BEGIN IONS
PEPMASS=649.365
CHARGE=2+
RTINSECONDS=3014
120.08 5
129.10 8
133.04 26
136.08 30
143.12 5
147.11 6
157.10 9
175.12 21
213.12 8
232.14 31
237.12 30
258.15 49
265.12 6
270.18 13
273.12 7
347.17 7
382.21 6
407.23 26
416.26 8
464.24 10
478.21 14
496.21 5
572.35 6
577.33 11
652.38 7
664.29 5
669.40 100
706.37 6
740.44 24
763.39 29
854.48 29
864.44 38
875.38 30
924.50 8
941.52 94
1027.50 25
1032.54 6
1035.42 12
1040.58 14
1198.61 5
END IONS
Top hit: SGLVSNAPGVQIR (high)
Modifications: none
Elemental formula: C55H96N18O18
Explained intensity: 52%
Backbone bonds with an ion: 9 of 12
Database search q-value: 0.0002
From protein: Phosphatidylcholine-sterol acyltransferase (LCAT, P04180)
Observed mass: 1296.715 Da
Residues whose order the peaks leave open: S1-G2, G9-V10, Q11-I12
Annotated peaks: 129.10 [int(GV-CO)] | 157.10 [int(GV)] | 175.12 [y1] | 258.15 [b3] | 270.18 [int(GLV)] | 273.12 [int(SNA)] | 382.21 [int(PGVQ)] | 416.26 [y3] | 572.35 [y5] | 577.33 [y11++] | 652.38 [y6-NH3] | 669.40 [y6] | 740.44 [y7] | 854.48 [y8] | 941.52 [y9] | 1040.58 [y10]

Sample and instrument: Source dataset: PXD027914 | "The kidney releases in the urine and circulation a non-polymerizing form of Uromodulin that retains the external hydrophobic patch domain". Organism(s): Homo sapiens. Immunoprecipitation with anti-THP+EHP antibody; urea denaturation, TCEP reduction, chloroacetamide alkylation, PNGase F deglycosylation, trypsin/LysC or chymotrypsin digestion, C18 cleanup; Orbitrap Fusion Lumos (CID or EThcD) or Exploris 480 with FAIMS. Protease: trypsin. Fragmentation by HCD.